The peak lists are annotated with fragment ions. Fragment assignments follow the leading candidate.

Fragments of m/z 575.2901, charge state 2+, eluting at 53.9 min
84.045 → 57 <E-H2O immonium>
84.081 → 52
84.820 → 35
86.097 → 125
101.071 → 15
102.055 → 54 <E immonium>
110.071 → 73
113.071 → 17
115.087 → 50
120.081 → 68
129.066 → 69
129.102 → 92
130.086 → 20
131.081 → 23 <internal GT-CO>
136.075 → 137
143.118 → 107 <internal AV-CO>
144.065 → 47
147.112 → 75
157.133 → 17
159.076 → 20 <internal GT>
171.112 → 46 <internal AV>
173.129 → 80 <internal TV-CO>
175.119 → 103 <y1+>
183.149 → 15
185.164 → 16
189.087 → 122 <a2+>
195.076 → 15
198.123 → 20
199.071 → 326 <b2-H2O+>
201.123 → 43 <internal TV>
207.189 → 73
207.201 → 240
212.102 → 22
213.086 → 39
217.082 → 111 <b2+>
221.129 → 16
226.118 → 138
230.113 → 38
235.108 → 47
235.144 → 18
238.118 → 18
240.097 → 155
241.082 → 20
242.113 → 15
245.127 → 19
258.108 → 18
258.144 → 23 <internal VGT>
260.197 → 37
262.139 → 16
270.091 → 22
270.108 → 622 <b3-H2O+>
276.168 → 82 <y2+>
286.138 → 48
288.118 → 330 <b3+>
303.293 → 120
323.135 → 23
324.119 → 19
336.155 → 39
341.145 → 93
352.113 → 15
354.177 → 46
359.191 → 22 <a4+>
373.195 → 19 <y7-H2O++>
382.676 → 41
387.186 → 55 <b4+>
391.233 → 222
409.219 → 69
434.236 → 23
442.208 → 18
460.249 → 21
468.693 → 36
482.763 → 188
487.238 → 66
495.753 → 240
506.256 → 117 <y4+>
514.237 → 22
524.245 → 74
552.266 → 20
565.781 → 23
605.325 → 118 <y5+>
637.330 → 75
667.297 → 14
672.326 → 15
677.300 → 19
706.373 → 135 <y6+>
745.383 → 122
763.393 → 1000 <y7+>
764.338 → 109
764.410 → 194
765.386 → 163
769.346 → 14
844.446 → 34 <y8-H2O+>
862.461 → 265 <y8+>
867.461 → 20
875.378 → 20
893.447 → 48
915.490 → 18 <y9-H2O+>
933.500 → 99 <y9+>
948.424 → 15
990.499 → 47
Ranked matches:
  DTAVGTVTETR (prob. 0.99)
Elemental formula: C46H80N14O20; Intensity explained: 49%; Bonds covered: 8 of 10; Neutral mass: 1148.566 Da; Order not fixed by the main ion series: D1-T2, T8-E9

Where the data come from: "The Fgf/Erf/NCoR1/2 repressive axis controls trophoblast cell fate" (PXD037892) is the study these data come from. The sample comes from Mus musculus. Recorded for this sample: strain: TSGFP trophoblast stem cell line; material: trophoblast stem cells; genotype: Tbl1x-3xFlag overexpression; treatment: PD0325901; dose: 3 µM; extract: anti-FLAG co-immunoprecipitation of nuclear extract, on-bead digest; method: Q Exactive HF. The peptides result from digestion with trypsin. Peptide fragmentation: HCD.